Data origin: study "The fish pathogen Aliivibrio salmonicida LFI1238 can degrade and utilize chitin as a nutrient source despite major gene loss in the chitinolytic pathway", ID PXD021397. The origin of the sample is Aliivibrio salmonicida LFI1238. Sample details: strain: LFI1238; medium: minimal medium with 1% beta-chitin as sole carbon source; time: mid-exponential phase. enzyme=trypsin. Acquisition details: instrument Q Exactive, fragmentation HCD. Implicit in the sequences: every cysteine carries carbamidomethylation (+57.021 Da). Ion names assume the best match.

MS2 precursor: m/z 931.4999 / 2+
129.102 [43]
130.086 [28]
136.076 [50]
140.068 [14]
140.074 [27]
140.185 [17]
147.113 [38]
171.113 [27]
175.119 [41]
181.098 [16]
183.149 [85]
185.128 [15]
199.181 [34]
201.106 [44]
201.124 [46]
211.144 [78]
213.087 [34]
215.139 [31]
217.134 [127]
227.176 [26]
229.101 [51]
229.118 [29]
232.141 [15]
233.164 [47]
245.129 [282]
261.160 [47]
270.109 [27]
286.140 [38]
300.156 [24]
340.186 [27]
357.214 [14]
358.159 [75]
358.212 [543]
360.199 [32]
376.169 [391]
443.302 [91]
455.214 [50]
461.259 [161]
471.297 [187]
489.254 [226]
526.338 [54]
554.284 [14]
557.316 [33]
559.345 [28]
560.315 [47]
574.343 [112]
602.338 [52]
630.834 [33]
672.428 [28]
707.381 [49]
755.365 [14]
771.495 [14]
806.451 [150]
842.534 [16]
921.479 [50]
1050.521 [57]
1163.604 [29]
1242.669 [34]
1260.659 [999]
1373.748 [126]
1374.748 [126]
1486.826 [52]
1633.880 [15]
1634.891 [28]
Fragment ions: 175.119 y1; 232.141 y2; 360.199 y3; 560.315 y5; 707.381 y6; 806.451 y7; 921.479 y8; 1050.521 y9; 1163.604 y10; 1260.659 y11; 630.834 y11²⁺; 1373.748 y12; 1486.826 y13; 229.101 b2; 376.169 b3; 489.254 b4; 602.338 b5; 358.159 b3-H2O; 201.106 a2; 461.259 a4; 574.343 a5; 183.149 internal-LP-CO; 199.181 internal-LL-CO; 201.124 internal-SI; 211.144 internal-LP; 217.134 internal-PF-CO; 227.176 internal-LL; 233.164 internal-FL-CO; 245.129 internal-PF; 261.160 internal-FL; 340.186 internal-PIE; 358.212 internal-PFL; 455.214 internal-PIED; 471.297 internal-PFLL; 554.284 internal-PIEDV; 1374.748 y12+i
Candidate: MPFLLPIEDVFSIQGR - 99%
PTMs: none
Explained intensity: 85%
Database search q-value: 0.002
Protein: Elongation factor Tu (tuf, B6ENS0)
Position in protein: 209-224
Taxon: Aliivibrio salmonicida
Observed mass: 1860.985 Da
Cleavage: one end was not made by the enzyme